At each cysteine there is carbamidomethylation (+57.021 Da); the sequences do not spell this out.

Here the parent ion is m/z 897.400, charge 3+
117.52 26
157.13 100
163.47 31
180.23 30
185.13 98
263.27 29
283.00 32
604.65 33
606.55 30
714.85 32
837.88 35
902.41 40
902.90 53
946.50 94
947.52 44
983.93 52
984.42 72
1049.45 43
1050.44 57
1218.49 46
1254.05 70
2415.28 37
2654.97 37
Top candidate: AIASSYMYEMDDTEHPEDGIFIR
Match probability: 90%
Alternative assignments: none in contention
Modifications: none; Elemental formula: C117H172N28O41S2; Matched intensity: 44%; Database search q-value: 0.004; Order not fixed by the main ion series: A1-I2, A3-Y6, M10-D11, D12-H15, P16-R23
Ion assignments: 157.13 a2, 185.13 b2, 946.50 y8, 983.93 y16++, 1049.45 y17++, 902.41 y15++, 837.88 y14++, 714.85 y12++

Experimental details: Sample species: Homo sapiens. The sample: material: cell lysate affinity pull-down. Digestion enzyme: trypsin. Data were collected with HCD fragmentation on Q Exactive Plus.